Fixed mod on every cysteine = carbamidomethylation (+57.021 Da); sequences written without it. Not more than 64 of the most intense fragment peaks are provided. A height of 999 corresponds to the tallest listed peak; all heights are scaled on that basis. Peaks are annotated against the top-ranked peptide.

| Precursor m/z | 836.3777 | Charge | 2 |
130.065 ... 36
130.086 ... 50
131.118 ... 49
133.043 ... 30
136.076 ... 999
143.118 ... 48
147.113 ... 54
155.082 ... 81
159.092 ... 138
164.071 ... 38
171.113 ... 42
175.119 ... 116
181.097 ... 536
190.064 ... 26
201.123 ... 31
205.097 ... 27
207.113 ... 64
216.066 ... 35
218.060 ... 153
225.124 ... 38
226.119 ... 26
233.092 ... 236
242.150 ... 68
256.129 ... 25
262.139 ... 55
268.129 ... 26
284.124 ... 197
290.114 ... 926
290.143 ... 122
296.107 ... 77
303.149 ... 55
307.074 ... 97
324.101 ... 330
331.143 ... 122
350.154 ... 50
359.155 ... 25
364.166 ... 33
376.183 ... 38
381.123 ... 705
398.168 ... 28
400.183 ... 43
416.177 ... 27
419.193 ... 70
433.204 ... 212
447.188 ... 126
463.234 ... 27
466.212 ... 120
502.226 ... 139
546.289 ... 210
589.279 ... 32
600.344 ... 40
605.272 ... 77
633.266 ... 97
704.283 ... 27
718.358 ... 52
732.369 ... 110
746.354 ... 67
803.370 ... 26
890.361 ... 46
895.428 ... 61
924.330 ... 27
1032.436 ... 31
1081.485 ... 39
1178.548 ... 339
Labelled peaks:
130.086 → y1-17
133.043 → imm(C(cam))
136.076 → imm(Y)
143.118 → int GL-28
147.113 → y1
155.082 → int PG
159.092 → imm(W)
171.113 → int GL
190.064 → int CG-28
218.060 → int CG
262.139 → y2
284.124 → int PGE
296.107 → a2
324.101 → b2
331.143 → int CGL
359.155 → y3-17
376.183 → y3
381.123 → b3
400.183 → int LGND
416.177 → y4-17
433.204 → y4
447.188 → int PGEY
463.234 → int YWL
546.289 → y5
633.266 → int PGEYW
732.369 → y6
746.354 → int PGEYWL
895.428 → y7
1081.485 → y9
1178.548 → y10
Best match: YCGLPGEYWLGNDK, 0.99
PTMs: only the fixed ones
Molecular formula: C76H106N18O23S
Backbone bonds with an ion: 11 of 13
Source protein: Fibrinogen beta chain (FGB, F6PH38)
Position in protein: 319-332
Order taken from the database: Y1-C2, G6-E7

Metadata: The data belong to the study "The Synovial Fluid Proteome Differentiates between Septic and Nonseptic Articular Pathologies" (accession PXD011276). Biological source: Equus caballus. Experimental condition: material: synovial fluid; health: healthy; collection: post mortem, abattoir; extract: ProteoMiner low-abundance protein enrichment, on-bead tryptic digest. Proteolysis was carried out with trypsin. Data were collected on Q Exactive.